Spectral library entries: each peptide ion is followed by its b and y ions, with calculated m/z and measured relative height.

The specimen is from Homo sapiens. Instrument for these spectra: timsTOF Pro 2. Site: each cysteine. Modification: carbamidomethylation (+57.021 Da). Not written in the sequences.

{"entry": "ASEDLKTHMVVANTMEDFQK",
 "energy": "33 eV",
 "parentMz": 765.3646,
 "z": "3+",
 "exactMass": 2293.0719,
 "msms": [[288.119, 419, "b_3"], [403.146, 470, "b_4"], [422.240, 186, "y_3"], [441.719, 274, "b_8(2+)"], [449.702, 312, "y_7(2+)"], [506.724, 302, "y_8(2+)"], [507.240, 274, "b_9(2+)"], [516.230, 540, "b_5"], [537.267, 219, "y_4"], [542.242, 400, "y_9(2+)"], [556.774, 1000, "b_10(2+)"], [591.777, 442, "y_10(2+)"], [606.308, 488, "b_11(2+)"], [641.827, 367, "b_12(2+)"], [644.325, 321, "b_6"], [666.309, 321, "y_5"], [698.848, 302, "b_13(2+)"], [706.831, 330, "y_12(2+)"], [745.373, 423, "b_7"], [749.372, 265, "b_14(2+)"], [797.350, 516, "y_6"], [814.892, 447, "b_15(2+)"], [825.884, 186, "y_14(2+)"], [879.413, 335, "b_16(2+)"], [882.432, 363, "b_8"], [889.932, 488, "y_15(2+)"], [898.398, 442, "y_7"], [936.927, 51, "b_17(2+)"], [1003.987, 93, "y_17(2+)"], [1012.440, 358, "y_8"], [1013.472, 279, "b_9"], [1068.509, 316, "y_18(2+)"], [1083.478, 93, "y_9"], [1112.025, 614, "y_19(2+)"], [1112.541, 265, "b_10"], [1182.546, 130, "y_10"], [1211.609, 284, "b_11"], [1281.614, 223, "y_11"], [1282.646, 195, "b_12"]]}

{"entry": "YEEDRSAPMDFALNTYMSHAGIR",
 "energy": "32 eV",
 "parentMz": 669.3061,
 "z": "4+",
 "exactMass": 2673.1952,
 "msms": [[416.262, 481, "y_4"], [422.156, 359, "b_3"], [426.180, 647, "b_7(2+)"], [467.732, 1000, "y_8(2+)"], [474.707, 872, "b_8(2+)"], [518.256, 340, "y_9(2+)"], [553.320, 468, "y_5"], [575.277, 583, "y_10(2+)"], [597.740, 660, "b_10(2+)"], [640.353, 846, "y_6"], [671.274, 583, "b_11(2+)"], [706.793, 551, "b_12(2+)"], [771.393, 481, "y_7"], [798.385, 250, "y_14(2+)"], [851.353, 346, "b_7"], [934.456, 545, "y_8"], [1035.504, 269, "y_9"], [1079.446, 276, "b_9"], [1149.547, 321, "y_10"], [1194.473, 455, "b_10"], [1262.631, 64, "y_11"], [1333.668, 519, "y_12"]]}

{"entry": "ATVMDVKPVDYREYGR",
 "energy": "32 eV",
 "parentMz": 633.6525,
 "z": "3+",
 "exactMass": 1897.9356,
 "msms": [[272.160, 84, "b_3"], [340.677, 122, "y_5(2+)"], [395.204, 110, "y_3"], [422.209, 610, "y_6(2+)"], [518.228, 198, "b_5"], [524.246, 216, "y_4"], [529.257, 90, "y_8(2+)"], [577.783, 784, "y_9(2+)"], [610.305, 292, "b_11(2+)"], [617.296, 113, "b_6"], [641.831, 507, "y_10(2+)"], [680.347, 248, "y_5"], [691.365, 314, "y_11(2+)"], [745.391, 64, "b_7"], [748.878, 1000, "y_12(2+)"], [752.877, 78, "b_13(2+)"], [814.398, 834, "y_13(2+)"], [834.409, 113, "b_14(2+)"], [843.411, 169, "y_6"], [863.933, 468, "y_14(2+)"], [914.457, 130, "y_15(2+)"], [941.512, 15, "b_9"], [958.438, 81, "y_7"], [1056.539, 76, "b_10"], [1057.506, 74, "y_8"], [1154.559, 86, "y_9"]]}

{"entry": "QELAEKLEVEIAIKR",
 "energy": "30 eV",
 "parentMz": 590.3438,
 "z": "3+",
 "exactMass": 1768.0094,
 "msms": [[244.171, 315, "y_4(2+)"], [258.108, 480, "b_2"], [303.214, 307, "y_2"], [371.193, 232, "b_3"], [414.769, 193, "y_7(2+)"], [416.298, 327, "y_3"], [479.290, 232, "y_8(2+)"], [487.335, 1000, "y_4"], [535.832, 236, "y_9(2+)"], [571.272, 346, "b_5"], [599.880, 327, "y_10(2+)"], [600.419, 960, "y_5"], [664.401, 264, "y_11(2+)"], [699.919, 268, "y_12(2+)"], [729.462, 823, "y_6"], [756.461, 378, "y_13(2+)"], [812.451, 217, "b_7"], [820.983, 240, "y_14(2+)"], [828.530, 264, "y_7"], [957.573, 390, "y_8"], [1070.657, 465, "y_9"], [1169.605, 161, "b_10"]]}

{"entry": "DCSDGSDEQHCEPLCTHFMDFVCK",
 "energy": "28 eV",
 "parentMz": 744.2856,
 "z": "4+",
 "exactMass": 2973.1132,
 "msms": [[276.065, 535, "b_2"], [363.097, 535, "b_3"], [478.124, 612, "b_4"], [535.145, 457, "b_5"], [553.280, 163, "y_4"], [622.177, 884, "b_6"], [646.201, 1000, "b_11(2+)"], [668.307, 403, "y_5"], [672.780, 419, "y_10(2+)"], [777.849, 527, "y_12(2+)"], [799.348, 520, "y_6"], [922.385, 667, "y_14(2+)"], [946.416, 395, "y_7"], [990.915, 504, "y_15(2+)"], [1083.475, 380, "y_8"], [1284.962, 488, "b_21(2+)"], [1420.438, 364, "b_12"]]}

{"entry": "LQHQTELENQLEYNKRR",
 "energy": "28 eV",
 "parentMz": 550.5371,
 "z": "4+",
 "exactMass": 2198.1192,
 "msms": [[368.714, 358, "y_5(2+)"], [379.209, 463, "b_3"], [433.236, 537, "y_6(2+)"], [459.315, 290, "y_3"], [489.778, 532, "y_7(2+)"], [490.246, 274, "b_8(2+)"], [507.267, 1000, "b_4"], [553.807, 305, "y_8(2+)"], [608.315, 505, "b_5"], [610.828, 500, "y_9(2+)"], [667.839, 411, "b_11(2+)"], [675.350, 863, "y_10(2+)"], [731.892, 805, "y_11(2+)"], [736.421, 384, "y_5"], [737.358, 411, "b_6"], [796.413, 674, "y_12(2+)"], [846.937, 311, "y_13(2+)"], [850.442, 163, "b_7"], [865.464, 426, "y_6"], [910.966, 395, "y_14(2+)"], [979.484, 389, "b_8"], [979.496, 247, "y_15(2+)"], [1093.527, 347, "b_9"]]}

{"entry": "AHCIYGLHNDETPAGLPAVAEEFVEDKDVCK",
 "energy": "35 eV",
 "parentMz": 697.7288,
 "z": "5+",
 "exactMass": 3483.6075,
 "msms": [[209.103, 226, "b_2"], [307.143, 1000, "y_2"], [325.171, 557, "y_5(2+)"], [369.134, 326, "b_3"], [406.212, 362, "y_3"], [408.197, 240, "b_7(2+)"], [476.727, 190, "b_8(2+)"], [482.218, 226, "b_4"], [496.740, 625, "y_8(2+)"], [521.239, 326, "y_4"], [533.748, 475, "b_9(2+)"], [570.274, 258, "y_9(2+)"], [591.261, 439, "b_10(2+)"], [645.281, 362, "b_5"], [649.334, 615, "y_5"], [655.783, 312, "b_11(2+)"], [699.316, 344, "y_11(2+)"], [702.303, 244, "b_6"], [706.307, 525, "b_12(2+)"], [734.835, 434, "y_12(2+)"], [754.833, 439, "b_13(2+)"], [764.361, 285, "y_6"], [784.369, 783, "y_13(2+)"], [790.352, 489, "b_14(2+)"], [815.387, 199, "b_7"], [818.862, 430, "b_15(2+)"], [819.888, 412, "y_14(2+)"], [868.414, 525, "y_15(2+)"], [875.404, 158, "b_16(2+)"], [893.403, 412, "y_7"], [952.446, 290, "b_8"], [992.472, 312, "y_8"], [1037.512, 199, "y_19(2+)"], [1066.489, 177, "b_9"], [1139.540, 249, "y_9"], [1181.516, 208, "b_10"], [1268.583, 118, "y_10"], [1310.558, 244, "b_11"], [1397.625, 140, "y_11"], [1411.606, 285, "b_12"], [1468.662, 113, "y_12"]]}